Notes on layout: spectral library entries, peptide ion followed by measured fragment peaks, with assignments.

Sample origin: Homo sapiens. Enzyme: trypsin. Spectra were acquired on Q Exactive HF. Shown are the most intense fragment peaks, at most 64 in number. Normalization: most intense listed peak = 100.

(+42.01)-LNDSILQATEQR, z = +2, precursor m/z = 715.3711
110.072 26
120.081 40
128.108 41 a1
129.066 7
129.102 24
130.066 8
136.076 100
147.113 9
158.093 7 y1-NH3
159.093 7
173.129 12
175.120 41 y1
183.114 8
187.145 6
197.129 7
201.124 11
202.083 6
215.140 13
221.129 9
224.140 7
228.136 8
229.119 7
233.166 11
235.145 67
243.135 11
249.125 9
252.135 16 b2-H2O
261.160 10
263.140 27
270.147 11 b2
303.179 20 y2
312.181 14
385.173 15 b3
390.203 7
392.184 15
427.184 6
436.183 7
437.168 12
454.195 30 b4-H2O
455.183 9 b4-NH3
472.205 14 b4
533.270 13 y4
567.280 10 b5-H2O
604.306 33 y5
651.333 27
732.364 48 y6
789.367 17
845.451 77 y7
876.400 21
947.430 8
958.539 18 y8
1004.458 29
1045.568 20 y9
1048.545 7
1075.499 18
1160.595 23 y10
1162.548 7
1176.545 8
1177.545 9
1263.576 8
1264.581 9
1274.639 9 y11
1377.618 7
1378.617 9
Match confidence: fairly high

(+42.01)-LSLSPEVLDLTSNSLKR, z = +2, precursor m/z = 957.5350
120.081 3
127.407 2
128.107 16 a1
129.102 4
136.076 5
163.538 4
169.134 3
173.130 3 internal SL-CO
175.120 11 y1
185.093 3 internal SP
197.129 5
199.109 5 internal PE-CO
201.124 7 internal SL
207.114 7
212.104 2
215.140 8 a2
225.124 37 b2-H2O
227.104 16 internal PE
243.135 19 b2
288.158 3 internal SLS
298.177 4 internal LSP
303.216 2 y2
310.214 3
314.136 7 internal SPE
320.198 6
326.172 18 internal PEV
338.209 29 b3-H2O
356.220 7 b3
413.204 4 internal SPEV
425.241 8 b4-H2O
439.259 4 internal PEVL
443.252 15 b4
503.332 3 y4
526.290 3
554.284 10 internal PEVLD
617.380 3 y5
623.367 4 y11++
641.319 2
651.340 2 b6-H2O
669.349 5 b6
704.408 10 y6
727.407 2 y13-H2O++
727.903 3 y13-NH3++
736.412 47 y13++
768.418 5 b7
779.928 16 y14++
805.456 19 y7
836.475 3 y15++
918.541 23 y8
939.521 3
948.527 10 prec-H2O++
1016.544 2 y9-NH3
1033.568 37 y9
1146.653 49 y10
1245.723 18 y11
1374.766 10 y12
1453.811 3 y13-H2O
1454.799 4 y13-NH3
1471.818 100 y13
1473.788 3
1558.852 23 y14
1671.939 6 y15
1672.917 3
1758.965 3 y16
Match confidence: fairly high